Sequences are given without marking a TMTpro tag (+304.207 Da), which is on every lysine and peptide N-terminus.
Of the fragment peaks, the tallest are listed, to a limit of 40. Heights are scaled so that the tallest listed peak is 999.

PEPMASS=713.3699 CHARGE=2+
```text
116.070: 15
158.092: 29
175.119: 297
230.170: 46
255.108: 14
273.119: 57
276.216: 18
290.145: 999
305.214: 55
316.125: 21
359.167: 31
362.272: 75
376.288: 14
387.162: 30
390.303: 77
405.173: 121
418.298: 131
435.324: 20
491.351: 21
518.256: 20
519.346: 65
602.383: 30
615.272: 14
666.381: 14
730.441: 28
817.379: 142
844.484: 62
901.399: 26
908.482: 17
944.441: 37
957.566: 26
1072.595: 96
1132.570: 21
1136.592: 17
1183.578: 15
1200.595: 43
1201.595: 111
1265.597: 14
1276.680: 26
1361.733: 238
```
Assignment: ITM[+15.9949]QNLN[+0.9840]DR, probability 70% / LTM[+15.9949]QNLN[+0.9840]DR, probability 30%
Peak labels (top candidate): 158.09 = y1-NH3+ | 175.12 = y1+ | 273.12 = y2-NH3+ | 290.15 = y2+ | 305.21 = tag ion | 387.16 = y3-H2O+ | 390.30 = a1+ | 405.17 = y3+ | 418.30 = b1+ | 491.35 = a2+ | 518.26 = y4+ | 519.35 = b2+ | 602.38 = b3-CH4SO+ | 615.27 = y5-NH3+ | 666.38 = b3+ | 730.44 = b4-CH4SO+ | 844.48 = b5-CH4SO+ | 908.48 = b5+ | 944.44 = y8-CH4SO+ | 957.57 = b6-CH4SO+ | 1072.60 = b7-CH4SO+ | 1136.59 = b7+

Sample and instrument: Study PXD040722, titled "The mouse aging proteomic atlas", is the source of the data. Sample origin: Mus musculus. For digestion, trypsin was used. Measurements were performed with Orbitrap Fusion Lumos as the instrument.